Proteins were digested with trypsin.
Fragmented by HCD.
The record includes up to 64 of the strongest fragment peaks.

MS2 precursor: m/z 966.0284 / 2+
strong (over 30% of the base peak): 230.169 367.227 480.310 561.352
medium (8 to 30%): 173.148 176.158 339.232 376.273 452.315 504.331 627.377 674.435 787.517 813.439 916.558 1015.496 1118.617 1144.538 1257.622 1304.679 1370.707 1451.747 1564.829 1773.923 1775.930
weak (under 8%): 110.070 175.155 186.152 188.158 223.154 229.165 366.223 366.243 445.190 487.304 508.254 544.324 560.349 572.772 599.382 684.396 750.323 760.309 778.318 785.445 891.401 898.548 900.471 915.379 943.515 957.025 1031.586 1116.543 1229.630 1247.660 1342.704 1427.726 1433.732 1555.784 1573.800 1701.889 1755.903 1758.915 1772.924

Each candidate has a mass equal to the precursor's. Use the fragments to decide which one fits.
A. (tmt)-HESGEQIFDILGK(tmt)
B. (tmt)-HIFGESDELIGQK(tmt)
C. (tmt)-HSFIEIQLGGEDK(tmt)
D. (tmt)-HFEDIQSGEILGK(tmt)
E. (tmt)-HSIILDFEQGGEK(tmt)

Answer: B

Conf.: high
Peak annotations: 376.273 y1 +K(tmt); 504.331 y2 +Q; 561.352 y3 +G; 674.435 y4 +I; 787.517 y5 +L; 916.558 y6 +E; 1031.586 y7 +D; 1118.617 y8 +S; 1247.660 y9 +E; 1304.679 y10 +G; 1451.747 y11 +F; 1564.829 y12 +I; 367.227 b1 +(tmt)-H; 480.310 b2 +I; 627.377 b3 +F; 684.396 b4 +G; 813.439 b5 +E; 900.471 b6 +S; 1015.496 b7 +D; 508.254 b7++; 1144.538 b8 +E; 572.772 b8++; 1257.622 b9 +L; 1370.707 b10 +I; 1427.726 b11 +G; 1555.784 b12 +Q; 487.304 y2-NH3; 544.324 y3-NH3; 898.548 y6-H2O; 1433.732 y11-H2O; 339.232 a1; 452.315 a2; 599.382 a3; 785.445 a5; 1116.543 a8; 1229.630 a9; 1342.704 a10; 957.025 p-H2O++; 445.190 internal SDEL; 110.070 H immonium; 230.169 whole tag